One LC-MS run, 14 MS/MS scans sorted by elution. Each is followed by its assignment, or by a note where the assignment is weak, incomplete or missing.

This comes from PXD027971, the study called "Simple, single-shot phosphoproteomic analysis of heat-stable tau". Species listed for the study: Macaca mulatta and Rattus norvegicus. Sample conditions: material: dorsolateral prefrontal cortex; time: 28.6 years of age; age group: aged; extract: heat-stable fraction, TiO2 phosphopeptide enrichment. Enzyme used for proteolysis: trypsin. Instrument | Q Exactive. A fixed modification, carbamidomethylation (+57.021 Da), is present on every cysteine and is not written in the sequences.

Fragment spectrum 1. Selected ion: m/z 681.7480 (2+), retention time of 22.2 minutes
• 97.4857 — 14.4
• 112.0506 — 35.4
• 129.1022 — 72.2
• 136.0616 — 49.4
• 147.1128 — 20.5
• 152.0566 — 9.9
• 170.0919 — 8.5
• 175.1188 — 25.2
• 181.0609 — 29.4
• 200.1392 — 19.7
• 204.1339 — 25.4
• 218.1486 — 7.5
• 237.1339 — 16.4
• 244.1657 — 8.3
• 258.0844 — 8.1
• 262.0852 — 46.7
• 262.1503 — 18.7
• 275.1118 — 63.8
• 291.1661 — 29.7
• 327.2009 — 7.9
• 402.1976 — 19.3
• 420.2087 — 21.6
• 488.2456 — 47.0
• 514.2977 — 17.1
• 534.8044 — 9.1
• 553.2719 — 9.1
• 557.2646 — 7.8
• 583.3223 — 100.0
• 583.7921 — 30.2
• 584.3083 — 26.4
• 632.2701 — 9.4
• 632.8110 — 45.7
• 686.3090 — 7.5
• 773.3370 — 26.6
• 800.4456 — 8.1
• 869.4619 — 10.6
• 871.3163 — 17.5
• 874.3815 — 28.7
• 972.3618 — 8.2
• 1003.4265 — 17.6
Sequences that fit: {"NM(+15.99)ETSES(+79.97)PESR": 0.98}
What each peak is: y4 488.2456, b2 262.0852, y8-H3PO4 874.3815, y7-H3PO4 773.3370, y1 175.1188, y2 262.1503, y9-H3PO4 1003.4265, y7 871.3163, y8 972.3618, y5-H3PO4 557.2646, y6-H3PO4 686.3090

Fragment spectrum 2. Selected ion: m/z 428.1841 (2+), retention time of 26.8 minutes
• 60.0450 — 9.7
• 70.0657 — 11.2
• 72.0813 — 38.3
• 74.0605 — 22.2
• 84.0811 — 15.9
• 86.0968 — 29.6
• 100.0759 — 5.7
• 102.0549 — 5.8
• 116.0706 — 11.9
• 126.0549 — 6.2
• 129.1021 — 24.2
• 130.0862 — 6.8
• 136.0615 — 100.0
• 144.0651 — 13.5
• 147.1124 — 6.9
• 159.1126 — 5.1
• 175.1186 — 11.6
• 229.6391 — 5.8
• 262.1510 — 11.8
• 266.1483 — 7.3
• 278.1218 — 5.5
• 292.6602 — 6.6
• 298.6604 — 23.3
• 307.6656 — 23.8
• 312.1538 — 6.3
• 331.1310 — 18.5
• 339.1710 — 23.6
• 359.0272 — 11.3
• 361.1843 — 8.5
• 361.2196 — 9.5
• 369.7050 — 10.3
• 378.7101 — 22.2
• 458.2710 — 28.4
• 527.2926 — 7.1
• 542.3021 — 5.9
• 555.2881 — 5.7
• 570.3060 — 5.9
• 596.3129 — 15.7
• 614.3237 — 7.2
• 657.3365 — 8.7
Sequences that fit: {"(+42.01)-TSS(+79.97)PVSR": 0.98}
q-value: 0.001
What each peak is: imm. V 72.0813, y4 458.2710, y6-H3PO4²⁺ 307.6656, imm. T 74.0605, b1 144.0651, a1 116.0706, y2 262.1510, y1 175.1186, imm. P 70.0657, imm. S 60.0450, y3 361.2196, y6-H3PO4 614.3237, y5-H3PO4 527.2926, y4²⁺ 229.6391

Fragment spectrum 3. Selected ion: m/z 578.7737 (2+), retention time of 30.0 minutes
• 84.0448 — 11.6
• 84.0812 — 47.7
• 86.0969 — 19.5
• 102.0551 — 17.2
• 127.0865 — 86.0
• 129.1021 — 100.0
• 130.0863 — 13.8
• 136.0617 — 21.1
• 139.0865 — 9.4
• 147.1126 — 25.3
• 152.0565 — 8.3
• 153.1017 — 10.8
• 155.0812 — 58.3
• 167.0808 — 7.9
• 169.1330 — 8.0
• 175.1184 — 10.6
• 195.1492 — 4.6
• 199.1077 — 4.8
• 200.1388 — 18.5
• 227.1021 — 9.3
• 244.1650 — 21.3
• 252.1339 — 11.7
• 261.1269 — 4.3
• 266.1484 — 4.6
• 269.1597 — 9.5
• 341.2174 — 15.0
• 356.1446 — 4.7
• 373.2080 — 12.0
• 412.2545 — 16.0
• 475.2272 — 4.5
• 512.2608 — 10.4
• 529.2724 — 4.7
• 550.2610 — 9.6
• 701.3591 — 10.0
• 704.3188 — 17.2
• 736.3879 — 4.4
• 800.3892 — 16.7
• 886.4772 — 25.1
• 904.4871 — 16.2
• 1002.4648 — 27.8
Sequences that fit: {"GPPASS(+79.97)PAPAPK": 0.70, "GPPAS(+79.97)SPAPAPK": 0.25}
Positional isomers that this scan does not fully resolve.
What each peak is under the best match: y1-H2O 129.1021, a2 127.0865, b2 155.0812, imm. K-NH3 84.0812, y10 1002.4648, y1 147.1126, y2 244.1650, y10-H3PO4 904.4871, y4 412.2545, y1-NH3 130.0863, b3 252.1339, y11²⁺ 550.2610, int PPA 266.1484

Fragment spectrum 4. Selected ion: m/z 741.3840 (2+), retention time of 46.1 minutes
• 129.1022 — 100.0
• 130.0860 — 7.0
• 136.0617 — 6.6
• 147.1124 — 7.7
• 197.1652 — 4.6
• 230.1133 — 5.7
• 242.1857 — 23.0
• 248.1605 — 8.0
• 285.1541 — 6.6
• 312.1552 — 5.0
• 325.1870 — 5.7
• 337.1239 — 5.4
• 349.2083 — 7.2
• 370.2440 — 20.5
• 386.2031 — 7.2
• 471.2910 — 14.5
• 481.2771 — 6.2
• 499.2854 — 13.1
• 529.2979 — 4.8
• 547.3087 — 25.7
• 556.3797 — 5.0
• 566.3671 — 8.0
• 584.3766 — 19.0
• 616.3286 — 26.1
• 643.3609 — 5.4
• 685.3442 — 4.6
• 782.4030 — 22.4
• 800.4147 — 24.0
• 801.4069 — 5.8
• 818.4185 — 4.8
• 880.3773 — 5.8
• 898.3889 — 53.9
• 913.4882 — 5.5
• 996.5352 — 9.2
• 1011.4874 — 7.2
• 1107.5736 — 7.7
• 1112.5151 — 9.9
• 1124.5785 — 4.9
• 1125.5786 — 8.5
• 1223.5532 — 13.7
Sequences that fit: {"IKQTLPSS(+79.97)PTTTK": 0.98}
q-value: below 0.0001
What each peak is: y1-H2O 129.1022, y8 898.3889, y6-H3PO4 616.3286, y5 547.3087, y8-H3PO4 800.4147, b2 242.1857, b3 370.2440, b5 584.3766, b4 471.2910, y11-NH3 1223.5532, y10 1112.5151, y2 248.1605, b5-H2O 566.3671, y1 147.1124, y9 1011.4874, y3 349.2083, y1-NH3 130.0860, y8-H2O 880.3773, int QT 230.1133, y9-H3PO4 913.4882, a5 556.3797, y5-H2O 529.2979

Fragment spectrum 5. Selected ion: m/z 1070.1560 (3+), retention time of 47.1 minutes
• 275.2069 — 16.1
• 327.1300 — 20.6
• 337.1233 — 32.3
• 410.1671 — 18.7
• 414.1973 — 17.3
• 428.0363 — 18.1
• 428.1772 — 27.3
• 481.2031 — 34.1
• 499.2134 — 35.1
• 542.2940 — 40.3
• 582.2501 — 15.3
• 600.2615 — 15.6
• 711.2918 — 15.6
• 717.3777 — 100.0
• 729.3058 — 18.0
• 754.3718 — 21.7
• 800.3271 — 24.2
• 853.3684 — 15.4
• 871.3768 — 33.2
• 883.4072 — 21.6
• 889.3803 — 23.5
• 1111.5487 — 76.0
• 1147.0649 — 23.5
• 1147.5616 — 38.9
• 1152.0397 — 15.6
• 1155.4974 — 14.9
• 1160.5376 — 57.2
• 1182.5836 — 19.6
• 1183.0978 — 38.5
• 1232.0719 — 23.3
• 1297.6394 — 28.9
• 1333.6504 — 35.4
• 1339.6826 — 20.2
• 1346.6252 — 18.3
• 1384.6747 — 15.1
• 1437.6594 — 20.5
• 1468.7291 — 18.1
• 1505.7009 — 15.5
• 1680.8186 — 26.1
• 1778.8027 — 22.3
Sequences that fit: {"GEGTTATEAAPATGSKPDEPGKAGET(+79.97)PSEEKK": 0.90}
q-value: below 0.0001
What each peak is: y6 717.3777, y22-H3PO4²⁺ 1111.5487, y22²⁺ 1160.5376, int PATGSK 542.2940, y23-H3PO4²⁺ iso1 1147.5616, b6-H2O 499.2134, b10-H2O 871.3768, y26-H3PO4²⁺ 1297.6394, b5-H2O 428.1772, y16-H3PO4 1680.8186, b9-H2O 800.3271, b10 889.3803, y23-H3PO4²⁺ 1147.0649, y16 1778.8027, b4-H2O 327.1300, y13 1437.6594, y13-H3PO4 1339.6826, y24-H3PO4²⁺ 1182.5836, y26²⁺ 1346.6252, y14-H3PO4 1468.7291, b8-H2O 729.3058, int PATGS 414.1973, y2 275.2069, b7-H2O 600.2615, y22-NH3²⁺ 1152.0397, y10 1155.4974

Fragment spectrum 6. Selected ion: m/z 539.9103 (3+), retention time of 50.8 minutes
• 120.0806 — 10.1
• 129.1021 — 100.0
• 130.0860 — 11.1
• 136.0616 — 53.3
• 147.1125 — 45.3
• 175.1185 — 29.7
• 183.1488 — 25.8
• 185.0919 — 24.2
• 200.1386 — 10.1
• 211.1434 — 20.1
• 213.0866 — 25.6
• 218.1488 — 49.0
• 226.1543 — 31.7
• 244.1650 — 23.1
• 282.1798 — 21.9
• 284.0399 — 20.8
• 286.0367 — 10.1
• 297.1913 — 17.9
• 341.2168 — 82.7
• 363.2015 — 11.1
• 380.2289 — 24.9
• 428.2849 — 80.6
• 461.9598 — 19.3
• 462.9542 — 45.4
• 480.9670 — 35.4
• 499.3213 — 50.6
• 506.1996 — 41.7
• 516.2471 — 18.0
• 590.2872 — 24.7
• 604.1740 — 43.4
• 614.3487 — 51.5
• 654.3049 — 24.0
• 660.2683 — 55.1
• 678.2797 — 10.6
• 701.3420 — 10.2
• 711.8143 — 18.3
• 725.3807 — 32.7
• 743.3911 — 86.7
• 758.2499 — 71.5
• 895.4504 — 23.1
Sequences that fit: {"ETSHS(+79.97)PGVEDAPIAK": 0.60, "ETS(+79.97)HSPGVEDAPIAK": 0.20, "ET(+79.97)SHSPGVEDAPIAK": 0.15}
Positional isomers that this scan does not fully resolve.
What each peak is under the best match: y1-H2O 129.1021, y7 743.3911, y4 428.2849, b7-H2O 758.2499, y6 614.3487, y5 499.3213, y2 218.1488, y1 147.1125, b5-H2O 604.1740, y7-H2O 725.3807, int PI-CO 183.1488, b2-H2O 213.0866, int API 282.1798, int PI 211.1434, y1-NH3 130.0860, b7-H3PO4 678.2797, y2-H2O 200.1386

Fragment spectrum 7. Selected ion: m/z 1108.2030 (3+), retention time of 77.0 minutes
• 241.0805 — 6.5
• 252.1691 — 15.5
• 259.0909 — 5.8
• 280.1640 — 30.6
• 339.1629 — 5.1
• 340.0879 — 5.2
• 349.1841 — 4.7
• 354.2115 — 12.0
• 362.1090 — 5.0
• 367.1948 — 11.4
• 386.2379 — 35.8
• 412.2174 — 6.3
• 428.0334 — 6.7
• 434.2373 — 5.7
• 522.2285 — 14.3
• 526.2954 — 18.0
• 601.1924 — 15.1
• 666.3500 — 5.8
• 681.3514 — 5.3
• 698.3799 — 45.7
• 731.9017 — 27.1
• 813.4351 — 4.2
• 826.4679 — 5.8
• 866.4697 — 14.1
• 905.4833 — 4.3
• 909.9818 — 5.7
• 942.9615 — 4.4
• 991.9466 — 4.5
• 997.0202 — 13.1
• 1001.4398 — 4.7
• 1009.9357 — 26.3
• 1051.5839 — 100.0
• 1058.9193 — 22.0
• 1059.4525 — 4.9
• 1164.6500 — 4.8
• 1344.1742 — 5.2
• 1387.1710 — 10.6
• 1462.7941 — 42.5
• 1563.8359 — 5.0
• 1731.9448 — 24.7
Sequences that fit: {"ATS(+79.97)PLSTSTASM(+15.99)VSSSPATPSNIPQKPSQPAAK": 0.75, "AT(+79.97)SPLSTSTASM(+15.99)VSSSPATPSNIPQKPSQPAAK": 0.10}
Positional isomers that this scan does not fully resolve.
What each peak is under the best match: y10 1051.5839, y7 698.3799, y14 1462.7941, y4 386.2379, y14²⁺ 731.9017, y17 1731.9448, y10²⁺ 526.2954, y17²⁺ 866.4697, y20²⁺ 997.0202, int PQK 354.2115, int PATP 367.1948, y28²⁺ 1387.1710, int PSNI 412.2174, y8 826.4679, int PQKPSQ 666.3500, y18²⁺ 909.9818, y7-NH3 681.3514, b3 340.0879, b4-H3PO4 339.1629, y15 1563.8359

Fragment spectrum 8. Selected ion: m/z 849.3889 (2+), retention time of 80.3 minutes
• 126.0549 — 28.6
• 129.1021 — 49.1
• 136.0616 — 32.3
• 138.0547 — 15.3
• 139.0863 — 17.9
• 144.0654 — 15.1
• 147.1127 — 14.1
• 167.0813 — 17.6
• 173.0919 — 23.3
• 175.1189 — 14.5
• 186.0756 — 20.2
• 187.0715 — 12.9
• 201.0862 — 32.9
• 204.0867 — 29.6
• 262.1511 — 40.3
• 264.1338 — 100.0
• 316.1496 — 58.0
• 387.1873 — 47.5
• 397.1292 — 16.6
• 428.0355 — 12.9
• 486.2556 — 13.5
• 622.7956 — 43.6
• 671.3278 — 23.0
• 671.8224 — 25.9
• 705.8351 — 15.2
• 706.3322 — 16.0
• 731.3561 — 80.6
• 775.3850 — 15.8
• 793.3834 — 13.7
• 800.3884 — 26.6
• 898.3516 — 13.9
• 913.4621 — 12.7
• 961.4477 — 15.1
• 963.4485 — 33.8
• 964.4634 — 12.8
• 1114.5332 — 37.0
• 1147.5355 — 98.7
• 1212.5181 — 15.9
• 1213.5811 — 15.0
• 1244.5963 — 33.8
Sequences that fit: {"SDLAVSNIS(+79.97)PPSTDSK": 0.90}
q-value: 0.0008
What each peak is: y7 731.3561, b3 316.1496, y1-H2O 129.1021, b4 387.1873, y11-H3PO4 1114.5332, p-H3PO4²⁺ 800.3884, y11 1212.5181, y1 147.1127, y8 898.3516, b5 486.2556, y9-H3PO4 913.4621

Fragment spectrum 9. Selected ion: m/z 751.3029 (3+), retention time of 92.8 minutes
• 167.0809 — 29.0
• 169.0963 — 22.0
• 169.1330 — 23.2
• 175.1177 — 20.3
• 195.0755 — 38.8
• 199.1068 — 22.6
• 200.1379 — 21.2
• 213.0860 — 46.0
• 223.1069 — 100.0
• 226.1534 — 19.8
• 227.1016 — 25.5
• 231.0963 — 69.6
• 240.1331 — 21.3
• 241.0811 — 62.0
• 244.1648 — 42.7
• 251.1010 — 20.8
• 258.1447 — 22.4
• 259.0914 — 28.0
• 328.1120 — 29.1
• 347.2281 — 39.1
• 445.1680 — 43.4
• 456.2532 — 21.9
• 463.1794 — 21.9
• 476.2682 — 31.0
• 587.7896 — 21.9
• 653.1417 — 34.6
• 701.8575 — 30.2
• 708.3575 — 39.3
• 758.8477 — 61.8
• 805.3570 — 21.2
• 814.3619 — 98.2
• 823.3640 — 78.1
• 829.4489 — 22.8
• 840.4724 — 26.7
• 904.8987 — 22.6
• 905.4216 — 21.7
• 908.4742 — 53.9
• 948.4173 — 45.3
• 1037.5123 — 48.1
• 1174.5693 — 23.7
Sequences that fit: {"EESYES(+79.97)SGEHESLTMESLK": 0.60, "EESYESS(+79.97)GEHESLTMESLK": 0.35}
Positional isomers that this scan does not fully resolve.
What each peak is under the best match: int SY-CO 223.1069, y15-H3PO4²⁺ 823.3640, a2 231.0963, b2-H2O 241.0811, y14-H3PO4²⁺ 758.8477, y8 908.4742, y9 1037.5123, y17-H3PO4²⁺ 948.4173, y6 708.3575, y3 347.2281, y4 476.2682, b3-H2O 328.1120, b2 259.0914, y10 1174.5693, y16-H3PO4²⁺ 904.8987, y10²⁺ 587.7896, int SY 251.1010

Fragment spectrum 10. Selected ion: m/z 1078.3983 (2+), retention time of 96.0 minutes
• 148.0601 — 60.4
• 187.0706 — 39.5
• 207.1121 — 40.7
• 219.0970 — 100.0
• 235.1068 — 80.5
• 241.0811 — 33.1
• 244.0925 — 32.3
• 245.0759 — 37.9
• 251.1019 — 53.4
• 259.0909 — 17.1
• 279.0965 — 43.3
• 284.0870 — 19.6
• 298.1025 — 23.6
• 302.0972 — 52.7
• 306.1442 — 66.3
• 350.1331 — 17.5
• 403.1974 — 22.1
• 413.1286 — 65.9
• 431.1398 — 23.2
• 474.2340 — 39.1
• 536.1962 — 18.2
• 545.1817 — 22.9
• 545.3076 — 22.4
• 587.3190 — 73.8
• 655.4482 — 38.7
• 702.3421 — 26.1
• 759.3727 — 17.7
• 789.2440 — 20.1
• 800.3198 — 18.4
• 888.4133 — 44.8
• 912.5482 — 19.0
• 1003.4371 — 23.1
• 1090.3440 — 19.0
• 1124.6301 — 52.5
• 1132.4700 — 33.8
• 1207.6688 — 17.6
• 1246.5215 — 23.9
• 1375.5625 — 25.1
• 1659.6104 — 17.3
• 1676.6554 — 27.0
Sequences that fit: {"YAALS(+79.97)VDGEDENEGEDYAE": 0.99}
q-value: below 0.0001
What each peak is: y2 219.0970, b2 235.1068, b6-H3PO4 587.3190, b3 306.1442, y1 148.0601, int DY-CO 251.1019, int DGE 302.0972, b9-H3PO4 888.4133, int DY 279.0965, a2 207.1121, int GE 187.0706, int ED 245.0759, b11-H3PO4 1132.4700, int EN 244.0925, b16-H3PO4 1676.6554, b7-H3PO4 702.3421, b13-H3PO4 1375.5625, b12-H3PO4 1246.5215, int GEDE 431.1398, b10-H3PO4 1003.4371, int DGE-H2O 284.0870, b7 800.3198, b8-H3PO4 759.3727, int DYA 350.1331, b15 1659.6104

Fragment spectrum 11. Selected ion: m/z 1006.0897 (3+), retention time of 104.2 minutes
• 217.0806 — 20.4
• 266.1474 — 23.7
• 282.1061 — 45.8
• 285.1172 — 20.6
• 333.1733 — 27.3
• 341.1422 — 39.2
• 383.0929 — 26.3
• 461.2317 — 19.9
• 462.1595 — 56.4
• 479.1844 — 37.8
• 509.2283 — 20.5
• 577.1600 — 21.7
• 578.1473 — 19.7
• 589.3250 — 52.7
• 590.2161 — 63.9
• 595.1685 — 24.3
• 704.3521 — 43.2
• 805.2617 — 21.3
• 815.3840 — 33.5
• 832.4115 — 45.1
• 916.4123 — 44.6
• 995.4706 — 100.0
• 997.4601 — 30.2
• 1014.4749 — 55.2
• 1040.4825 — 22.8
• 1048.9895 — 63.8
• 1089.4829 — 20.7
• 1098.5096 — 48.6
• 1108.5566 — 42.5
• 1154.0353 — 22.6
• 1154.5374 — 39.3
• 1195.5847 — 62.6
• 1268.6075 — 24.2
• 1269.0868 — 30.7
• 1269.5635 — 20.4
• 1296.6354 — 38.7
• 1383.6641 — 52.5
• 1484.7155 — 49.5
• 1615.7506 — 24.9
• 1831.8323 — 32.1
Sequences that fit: {"QSS(+79.97)PDQVS(+79.97)PVSEMTSTSLYQDKQEGK": 0.85, "QS(+79.97)SPDQVS(+79.97)PVSEMTSTSLYQDKQEGK": 0.10}
Positional isomers that this scan does not fully resolve.
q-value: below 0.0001
What each peak is under the best match: y8 995.4706, y19-H3PO4²⁺ 1048.9895, y10 1195.5847, y18²⁺ 1014.4749, y5 589.3250, y12 1383.6641, y13 1484.7155, y20-H3PO4²⁺ 1098.5096, y7 832.4115, y16²⁺ 916.4123, y6 704.3521, y9 1108.5566, int PDQ 341.1422, y11 1296.6354, y7-NH3 815.3840, y16 1831.8323, y3 333.1733, b3 383.0929, y14 1615.7506, b5 595.1685, b5-H2O 577.1600, b3-H3PO4 285.1172, int SE 217.0806, y4 461.2317, b5-NH3 578.1473

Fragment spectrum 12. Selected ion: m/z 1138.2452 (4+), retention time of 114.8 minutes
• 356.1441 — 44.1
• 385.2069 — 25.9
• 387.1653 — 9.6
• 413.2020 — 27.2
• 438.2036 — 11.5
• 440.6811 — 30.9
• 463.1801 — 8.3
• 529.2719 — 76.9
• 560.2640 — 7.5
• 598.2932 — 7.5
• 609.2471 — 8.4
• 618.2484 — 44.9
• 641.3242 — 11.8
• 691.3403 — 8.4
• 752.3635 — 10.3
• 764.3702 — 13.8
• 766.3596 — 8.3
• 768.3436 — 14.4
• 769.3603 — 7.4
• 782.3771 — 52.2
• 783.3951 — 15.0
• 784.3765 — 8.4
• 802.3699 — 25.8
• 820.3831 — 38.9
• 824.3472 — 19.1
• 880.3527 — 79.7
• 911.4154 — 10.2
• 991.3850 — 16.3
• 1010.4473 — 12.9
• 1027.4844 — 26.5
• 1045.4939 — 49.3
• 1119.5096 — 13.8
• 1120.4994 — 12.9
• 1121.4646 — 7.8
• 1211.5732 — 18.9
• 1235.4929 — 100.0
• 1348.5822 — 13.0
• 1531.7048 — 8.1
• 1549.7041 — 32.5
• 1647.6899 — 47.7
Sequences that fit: {"EFQTGKEPQPS(+79.97)PPAQETGYSTLAQSYPSDLPEEPSS(+79.97)PQER": 0.70, "EFQTGKEPQPSPPAQETGYS(+79.97)TLAQSYPSDLPEEPSS(+79.97)PQER": 0.05}
Positional isomers that this scan does not fully resolve.
What each peak is under the best match: y10 1235.4929, y7 880.3527, y4 529.2719, y7-H3PO4 782.3771, b9 1045.4939, y14 1647.6899, y10²⁺ 618.2484, int PEE 356.1441, b7 820.3831, y14-H3PO4 1549.7041, y7²⁺ 440.6811, int PSDL 413.2020, b9-H2O 1027.4844, b7-H2O 802.3699, y14²⁺ 824.3472, b11-H3PO4 1211.5732, y8-H2O 991.3850, y11 1348.5822, y8-H3PO4 911.4154, b3-H2O 387.1653, b6 691.3403, y10-H2O²⁺ 609.2471, int YPSD 463.1801, y5-H3PO4 598.2932

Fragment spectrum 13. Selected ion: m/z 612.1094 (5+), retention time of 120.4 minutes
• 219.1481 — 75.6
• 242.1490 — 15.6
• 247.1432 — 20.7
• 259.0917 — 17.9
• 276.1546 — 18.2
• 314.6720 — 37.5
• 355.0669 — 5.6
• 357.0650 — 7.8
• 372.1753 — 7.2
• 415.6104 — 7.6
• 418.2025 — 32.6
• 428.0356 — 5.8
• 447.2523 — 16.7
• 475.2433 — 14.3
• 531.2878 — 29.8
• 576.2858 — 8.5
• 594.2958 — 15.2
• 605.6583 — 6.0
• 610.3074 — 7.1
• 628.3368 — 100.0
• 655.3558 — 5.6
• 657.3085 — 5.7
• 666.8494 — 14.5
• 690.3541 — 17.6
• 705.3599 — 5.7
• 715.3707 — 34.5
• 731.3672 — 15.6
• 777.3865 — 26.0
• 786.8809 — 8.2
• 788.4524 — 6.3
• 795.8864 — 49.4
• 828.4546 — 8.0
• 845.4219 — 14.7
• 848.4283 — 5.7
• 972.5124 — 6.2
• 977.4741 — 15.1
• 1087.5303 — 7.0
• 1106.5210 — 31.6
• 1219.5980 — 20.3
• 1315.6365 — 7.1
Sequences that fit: {"LQGLHRQPGLRQPS(+79.97)PSHDGSLSPLQDR": 0.65, "LQGLHRQPGLRQPSPS(+79.97)HDGSLSPLQDR": 0.20}
Positional isomers that this scan does not fully resolve.
What each peak is under the best match: y5 628.3368, y5²⁺ 314.6720, y6 715.3707, y3 418.2025, b20-NH3²⁺ 1106.5210, y4 531.2878, b2 242.1490, y7 828.4546, y10 1087.5303, y9 972.5124

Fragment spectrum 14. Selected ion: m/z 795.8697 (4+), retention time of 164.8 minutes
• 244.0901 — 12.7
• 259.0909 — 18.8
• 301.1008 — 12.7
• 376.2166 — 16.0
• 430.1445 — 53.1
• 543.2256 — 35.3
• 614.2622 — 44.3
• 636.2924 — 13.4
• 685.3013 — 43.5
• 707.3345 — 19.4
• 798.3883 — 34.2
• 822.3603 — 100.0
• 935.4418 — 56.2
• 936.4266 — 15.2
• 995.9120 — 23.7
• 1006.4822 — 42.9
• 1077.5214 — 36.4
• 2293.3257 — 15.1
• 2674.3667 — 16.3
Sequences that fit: {"KKSEPSS(+79.97)PDHGSSTIEQDLAALDAEMTQK": 0.45, "KKSEPS(+79.97)SPDHGSSTIEQDLAALDAEMTQK": 0.10, "KKS(+79.97)EPSSPDHGSSTIEQDLAALDAEMTQK": 0.10, "KKSEPSSPDHGSS(+79.97)TIEQDLAALDAEMTQK": 0.10}
Positional isomers that this scan does not fully resolve.
What each peak is under the best match: y7 822.3603, y8 935.4418, y9 1006.4822, y10 1077.5214, b18²⁺ 995.9120, y6 707.3345, y3 376.2166, y5 636.2924, int QD 244.0901